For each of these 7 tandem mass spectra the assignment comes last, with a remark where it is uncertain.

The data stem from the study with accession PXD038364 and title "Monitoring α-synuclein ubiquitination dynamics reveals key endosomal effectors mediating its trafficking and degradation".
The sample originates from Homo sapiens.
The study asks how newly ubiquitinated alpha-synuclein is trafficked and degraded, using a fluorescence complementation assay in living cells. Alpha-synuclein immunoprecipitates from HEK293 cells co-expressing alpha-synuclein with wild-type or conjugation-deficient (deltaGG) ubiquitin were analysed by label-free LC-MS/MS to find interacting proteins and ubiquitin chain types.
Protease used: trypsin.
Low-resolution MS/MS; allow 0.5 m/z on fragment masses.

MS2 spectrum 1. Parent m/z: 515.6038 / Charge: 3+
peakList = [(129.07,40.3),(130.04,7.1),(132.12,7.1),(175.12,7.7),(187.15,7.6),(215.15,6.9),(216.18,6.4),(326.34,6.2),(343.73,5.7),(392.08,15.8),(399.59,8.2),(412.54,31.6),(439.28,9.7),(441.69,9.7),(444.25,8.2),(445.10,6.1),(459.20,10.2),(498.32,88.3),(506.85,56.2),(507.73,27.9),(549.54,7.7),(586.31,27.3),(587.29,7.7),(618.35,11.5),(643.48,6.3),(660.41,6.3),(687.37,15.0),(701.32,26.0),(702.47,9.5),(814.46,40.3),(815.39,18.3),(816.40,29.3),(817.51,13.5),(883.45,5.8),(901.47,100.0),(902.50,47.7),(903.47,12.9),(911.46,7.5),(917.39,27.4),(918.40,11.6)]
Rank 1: KMIHFC[+125.0477]SEALLK (90%)
Source protein: E3 ubiquitin-protein ligase HECTD1 (HECTD1, Q9ULT8)
Position in protein: 550-561
Interpreted peaks:
y1-H2O 129.07
y4 444.25
y6 660.41

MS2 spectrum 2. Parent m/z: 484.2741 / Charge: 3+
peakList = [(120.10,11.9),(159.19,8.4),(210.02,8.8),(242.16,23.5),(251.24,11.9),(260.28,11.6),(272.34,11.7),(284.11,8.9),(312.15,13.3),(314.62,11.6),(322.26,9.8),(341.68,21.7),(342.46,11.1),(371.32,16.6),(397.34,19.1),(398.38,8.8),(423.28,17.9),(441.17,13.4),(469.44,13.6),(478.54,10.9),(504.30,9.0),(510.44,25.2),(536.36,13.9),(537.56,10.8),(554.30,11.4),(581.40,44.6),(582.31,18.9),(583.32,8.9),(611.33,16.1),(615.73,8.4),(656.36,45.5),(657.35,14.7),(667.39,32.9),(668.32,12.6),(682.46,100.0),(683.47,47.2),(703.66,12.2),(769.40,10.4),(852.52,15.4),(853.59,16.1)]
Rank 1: C[+125.0477]KELGITALHIK (90%)
Source protein: Small ribosomal subunit protein uS11 (RPS14, P62263)
Position in protein: 85-96
Interpreted peaks:
y2 260.28
y6²⁺ 341.68
y3 397.34
precursor-H2O³⁺ 478.54
y4 510.44
y5 581.40
b5 656.36
b5 iso1 657.35
y6 682.46
y6 iso1 683.47
b6 769.40
y8 852.52

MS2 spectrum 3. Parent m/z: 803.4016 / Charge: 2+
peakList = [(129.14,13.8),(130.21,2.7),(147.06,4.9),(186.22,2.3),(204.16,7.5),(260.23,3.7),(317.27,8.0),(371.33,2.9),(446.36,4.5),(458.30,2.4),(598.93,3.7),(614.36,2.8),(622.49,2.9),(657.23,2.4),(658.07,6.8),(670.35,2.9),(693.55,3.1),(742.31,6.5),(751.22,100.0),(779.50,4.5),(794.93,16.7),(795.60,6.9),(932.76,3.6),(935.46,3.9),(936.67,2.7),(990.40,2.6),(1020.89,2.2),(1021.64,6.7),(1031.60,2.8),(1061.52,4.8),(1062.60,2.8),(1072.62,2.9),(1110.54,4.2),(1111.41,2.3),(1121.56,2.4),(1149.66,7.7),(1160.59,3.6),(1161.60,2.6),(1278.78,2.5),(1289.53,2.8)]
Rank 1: KLENC[+125.0477]NYAVELGK (55%) or KIENC[+125.0477]NYAVELGK (35%)
Leucine and isoleucine cannot be told apart here.
Interpreted peaks for the first candidate:
y1-H2O 129.14
y1 147.06
y2-H2O 186.22
y2 204.16
y3 317.27
b3 371.33
y4 446.36
y7 779.50
b7 990.40
b8 1061.52
b8 iso1 1062.60
y9 1121.56
b9 1160.59
b9 iso1 1161.60
b10 1289.53

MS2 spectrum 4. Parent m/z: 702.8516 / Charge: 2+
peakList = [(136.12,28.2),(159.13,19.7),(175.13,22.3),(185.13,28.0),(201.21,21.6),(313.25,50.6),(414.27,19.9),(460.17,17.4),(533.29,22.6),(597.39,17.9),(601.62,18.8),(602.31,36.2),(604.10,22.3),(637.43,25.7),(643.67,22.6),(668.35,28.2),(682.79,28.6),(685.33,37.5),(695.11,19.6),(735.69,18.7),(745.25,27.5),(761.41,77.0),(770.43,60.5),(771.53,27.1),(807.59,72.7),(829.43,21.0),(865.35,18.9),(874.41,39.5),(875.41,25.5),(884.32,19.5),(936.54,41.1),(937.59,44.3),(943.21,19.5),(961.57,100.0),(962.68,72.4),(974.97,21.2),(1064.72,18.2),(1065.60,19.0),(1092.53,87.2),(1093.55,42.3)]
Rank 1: LAQMSIC[+125.0477]SSLAR (90%)
Source protein: 3'(2'),5'-bisphosphate nucleotidase 1 (BPNT1, O95861)
Position in protein: 53-64
Interpreted peaks:
y1 175.13
b2 185.13
b3 313.25
y5 533.29
y11-H2O²⁺ 637.43
y6 761.41
y7 874.41
y7 iso1 875.41
y8 961.57
y8 iso1 962.68
y9 1092.53
y9 iso1 1093.55

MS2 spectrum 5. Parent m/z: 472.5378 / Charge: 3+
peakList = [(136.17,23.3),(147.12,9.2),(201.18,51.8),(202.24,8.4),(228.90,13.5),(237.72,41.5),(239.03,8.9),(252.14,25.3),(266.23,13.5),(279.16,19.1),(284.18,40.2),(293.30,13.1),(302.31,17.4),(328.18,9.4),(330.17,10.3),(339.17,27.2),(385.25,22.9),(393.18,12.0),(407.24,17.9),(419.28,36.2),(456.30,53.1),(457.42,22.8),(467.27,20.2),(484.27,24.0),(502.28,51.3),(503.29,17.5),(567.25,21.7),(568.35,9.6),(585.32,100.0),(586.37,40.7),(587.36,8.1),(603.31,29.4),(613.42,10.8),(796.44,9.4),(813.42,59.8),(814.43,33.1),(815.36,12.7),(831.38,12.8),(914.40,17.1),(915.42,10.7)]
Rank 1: HNSYTC[+125.0477]EATHK (90%)
Interpreted peaks:
imm Y 136.17
y1 147.12
y4²⁺ 228.90
b2 252.14
y2-H2O 266.23
y2 284.18
y5²⁺ or b5-H2O²⁺ 293.30
b5²⁺ 302.31
b3 339.17
y3 385.25
y6²⁺ or b6-H2O²⁺ 407.24
y4 456.30
b4-H2O 484.27
b4 502.28
b4 iso1 503.29
y5 585.32
y5 iso1 586.37
b5 603.31
y6 813.42
y6 iso1 814.43
b6 831.38
y7 914.40
y7 iso1 915.42

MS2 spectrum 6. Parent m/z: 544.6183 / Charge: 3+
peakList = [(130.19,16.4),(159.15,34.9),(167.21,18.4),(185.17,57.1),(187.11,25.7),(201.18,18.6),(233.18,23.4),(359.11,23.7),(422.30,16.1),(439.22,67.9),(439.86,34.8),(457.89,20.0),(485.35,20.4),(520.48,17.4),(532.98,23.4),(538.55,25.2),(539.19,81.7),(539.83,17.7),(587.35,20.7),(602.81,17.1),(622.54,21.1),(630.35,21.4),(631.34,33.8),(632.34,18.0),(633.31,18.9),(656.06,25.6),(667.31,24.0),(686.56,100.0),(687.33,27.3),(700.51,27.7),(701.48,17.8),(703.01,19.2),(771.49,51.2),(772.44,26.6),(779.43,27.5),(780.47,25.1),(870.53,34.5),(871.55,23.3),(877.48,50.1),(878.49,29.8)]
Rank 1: EMGGHHIVALC[+125.0477]VLK (90%)
Source protein: Hypoxanthine-guanine phosphoribosyltransferase (HPRT1, P00492)
Position in protein: 56-69
Interpreted peaks:
y1-NH3 130.19
a2 233.18
y3 359.11
b8-H2O²⁺ 422.30
y11³⁺ 439.22
y4 587.35
b6-H2O 631.34
b6-H2O iso1 632.34
y12²⁺ 686.56
y5 700.51
y6 771.49
y6 iso1 772.44
y7 870.53
y7 iso1 871.55

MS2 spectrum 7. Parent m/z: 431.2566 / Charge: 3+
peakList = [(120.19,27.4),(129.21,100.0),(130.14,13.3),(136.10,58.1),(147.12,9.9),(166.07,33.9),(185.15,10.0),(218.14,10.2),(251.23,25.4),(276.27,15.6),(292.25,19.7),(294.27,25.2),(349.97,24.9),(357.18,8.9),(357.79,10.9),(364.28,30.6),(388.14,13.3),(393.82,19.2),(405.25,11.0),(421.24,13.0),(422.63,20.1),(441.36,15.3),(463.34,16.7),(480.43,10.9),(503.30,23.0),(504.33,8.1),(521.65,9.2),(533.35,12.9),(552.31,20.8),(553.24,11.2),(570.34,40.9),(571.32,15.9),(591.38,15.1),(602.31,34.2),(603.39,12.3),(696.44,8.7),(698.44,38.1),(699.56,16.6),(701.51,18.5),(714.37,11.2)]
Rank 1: LHIVQVVC[+125.0477]KK (90%)
Source protein: Chloride intracellular channel protein 1 (CLIC1, O00299)
Position in protein: 184-193
Interpreted peaks:
y1-H2O 129.21
y1 147.12
b2 251.23
b3 364.28
b4 463.34
y3 503.30
y3 iso1 504.33
y8²⁺ 521.65
b5 591.38
y4 602.31
y4 iso1 603.39
y5 701.51